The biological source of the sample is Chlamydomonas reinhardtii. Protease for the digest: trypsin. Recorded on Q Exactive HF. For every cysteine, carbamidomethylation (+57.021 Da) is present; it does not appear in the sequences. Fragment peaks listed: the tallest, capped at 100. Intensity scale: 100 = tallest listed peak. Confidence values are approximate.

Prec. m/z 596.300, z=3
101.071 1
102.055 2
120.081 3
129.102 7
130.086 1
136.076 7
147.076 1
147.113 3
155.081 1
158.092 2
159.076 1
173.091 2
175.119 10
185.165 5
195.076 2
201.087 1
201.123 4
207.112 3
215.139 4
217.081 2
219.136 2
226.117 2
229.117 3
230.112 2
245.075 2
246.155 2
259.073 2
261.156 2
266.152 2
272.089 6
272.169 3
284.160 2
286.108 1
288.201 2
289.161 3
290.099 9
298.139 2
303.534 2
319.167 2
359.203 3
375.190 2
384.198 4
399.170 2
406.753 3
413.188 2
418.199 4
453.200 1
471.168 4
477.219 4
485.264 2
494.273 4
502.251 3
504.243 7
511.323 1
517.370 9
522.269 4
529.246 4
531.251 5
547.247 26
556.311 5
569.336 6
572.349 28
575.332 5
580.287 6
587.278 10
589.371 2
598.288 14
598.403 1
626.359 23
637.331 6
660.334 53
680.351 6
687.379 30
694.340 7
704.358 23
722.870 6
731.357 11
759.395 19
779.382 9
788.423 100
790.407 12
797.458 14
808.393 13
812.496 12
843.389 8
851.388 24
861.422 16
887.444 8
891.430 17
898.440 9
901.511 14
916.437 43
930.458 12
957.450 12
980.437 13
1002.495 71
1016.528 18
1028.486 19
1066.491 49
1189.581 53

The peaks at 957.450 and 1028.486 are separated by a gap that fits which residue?
Difference 71.036, in line with alanine (A) (residue mass 71.037).

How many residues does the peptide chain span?
Residues: 16.

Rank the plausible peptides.
STLKPDEEGAVLEENR
Match confidence: firm, 99%

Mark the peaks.
m/z 660.334: y5
m/z 547.247: y4
m/z 1028.486: b10
m/z 759.395: y6
m/z 957.450: b9
m/z 175.119: y1
m/z 887.444: y8
m/z 418.199: y3
m/z 529.246: y4-H2O
m/z 289.161: y2
m/z 284.160: b3-H2O
m/z 102.055: Imm-E
m/z 158.092: y1-NH3
Probable co-eluting peptide: VLEM(+15.99)SLEEAR (2+), giving y2 246.155, y4 504.243, y6 704.358, y7 851.388, y8 980.437